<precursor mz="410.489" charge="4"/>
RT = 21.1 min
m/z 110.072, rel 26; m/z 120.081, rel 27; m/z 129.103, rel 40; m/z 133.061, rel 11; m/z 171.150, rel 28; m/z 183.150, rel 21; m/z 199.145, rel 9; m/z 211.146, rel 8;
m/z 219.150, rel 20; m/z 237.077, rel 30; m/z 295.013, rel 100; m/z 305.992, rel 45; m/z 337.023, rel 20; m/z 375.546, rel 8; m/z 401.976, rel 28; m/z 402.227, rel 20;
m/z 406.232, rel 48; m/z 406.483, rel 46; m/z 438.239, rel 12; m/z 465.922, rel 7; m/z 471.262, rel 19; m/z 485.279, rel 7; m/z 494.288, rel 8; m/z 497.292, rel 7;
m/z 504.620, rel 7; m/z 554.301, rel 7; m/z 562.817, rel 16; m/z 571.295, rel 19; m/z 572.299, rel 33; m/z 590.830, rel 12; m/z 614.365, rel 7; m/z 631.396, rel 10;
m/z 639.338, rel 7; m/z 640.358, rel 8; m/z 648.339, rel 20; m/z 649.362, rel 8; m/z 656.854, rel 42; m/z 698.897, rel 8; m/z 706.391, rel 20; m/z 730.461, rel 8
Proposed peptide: KVVSTHEQVLRTKN
Reliability: 0.99
Alternative assignments: -
Explained intensity: 39%
Bonds covered: 7 of 13
Protein match: Keratin, type I cytoskeletal 14 (KRT14, P02533)
Organism: Homo sapiens
Order not fixed by the main ion series: K1-V2, S4-T5, E7-Q8, L10-K13
Fragment assignments: imm H at 110.072, y1 at 133.061, b2-NH3 at 211.146, y9 3+ at 375.546, parent-NH3 4+ at 406.232, parent-NH3 4+ M+1 at 406.483, y11 3+ at 438.239, y12 3+ at 471.262, y8-H2O 2+ at 485.279, y8 2+ at 494.288, y9-NH3 2+ at 554.301, y9 2+ at 562.817, y5-NH3 at 614.365, y5 at 631.396, y11-NH3 2+ at 648.339, y11 2+ at 656.854, y12 2+ at 706.391, y6 at 730.461

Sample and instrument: Derived from Homo sapiens. Fragment ions were generated by HCD.